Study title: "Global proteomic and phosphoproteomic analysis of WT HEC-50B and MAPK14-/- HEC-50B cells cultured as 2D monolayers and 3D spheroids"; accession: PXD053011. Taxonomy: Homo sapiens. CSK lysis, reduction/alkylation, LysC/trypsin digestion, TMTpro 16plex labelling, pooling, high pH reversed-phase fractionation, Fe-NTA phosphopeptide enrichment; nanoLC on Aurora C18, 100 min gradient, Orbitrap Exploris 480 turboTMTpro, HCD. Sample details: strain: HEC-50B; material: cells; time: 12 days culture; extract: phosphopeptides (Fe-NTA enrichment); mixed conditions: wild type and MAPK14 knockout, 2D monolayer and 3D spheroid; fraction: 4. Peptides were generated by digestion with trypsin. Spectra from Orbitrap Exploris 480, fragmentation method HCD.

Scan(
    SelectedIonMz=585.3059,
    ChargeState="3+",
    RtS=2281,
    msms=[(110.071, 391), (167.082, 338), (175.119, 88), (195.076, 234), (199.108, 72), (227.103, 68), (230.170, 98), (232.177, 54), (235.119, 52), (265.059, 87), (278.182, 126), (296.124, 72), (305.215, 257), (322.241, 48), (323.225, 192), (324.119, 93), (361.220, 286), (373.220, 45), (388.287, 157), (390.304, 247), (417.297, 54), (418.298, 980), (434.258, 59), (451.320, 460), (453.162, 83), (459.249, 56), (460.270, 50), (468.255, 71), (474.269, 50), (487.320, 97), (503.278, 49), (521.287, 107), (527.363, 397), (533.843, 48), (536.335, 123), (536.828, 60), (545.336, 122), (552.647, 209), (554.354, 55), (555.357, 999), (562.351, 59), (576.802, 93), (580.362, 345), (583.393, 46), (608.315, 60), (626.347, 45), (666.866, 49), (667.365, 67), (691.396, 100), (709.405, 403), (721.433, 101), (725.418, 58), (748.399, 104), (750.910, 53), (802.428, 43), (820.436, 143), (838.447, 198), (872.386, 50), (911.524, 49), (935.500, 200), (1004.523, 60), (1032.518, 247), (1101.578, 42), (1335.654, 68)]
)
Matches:
1. (tmtpro)-LHPS(ph)PEEEK(tmtpro) | 99%
Modifications: a TMTpro tag on the N-terminus, phosphorylation on S4 and a TMTpro tag on K9; Cleavages seen: 7 of 8; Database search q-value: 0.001; Protein: Small ribosomal subunit protein eS27 (RPS27, P42677); Species: Homo sapiens; Order not fixed by the main ion series: P3-S4
Marked peaks: y1 (451.320), y2 (580.362), y3 (709.405), y4 (838.447), y5 (935.500), y5 2+ (468.255), b1 (418.298), b2 (555.357), b2 2+ (278.182), y2-H2O (562.351), y3-H2O (691.396), y4-H2O (820.436), y5-H2O 2+ (459.249), y6-H3PO4 (1004.523), y7-H3PO4 (1101.578), b4-H3PO4 (721.433), b4-H3PO4 2+ (361.220), b6-H3PO4 2+ (474.269), a1 (390.304), a2 (527.363), parent-H3PO4 3+ (552.647), int PE-CO (199.108), int PE (227.103), int HP (235.119), int PS(ph) (265.059), immonium H (110.071), tag ion (305.215)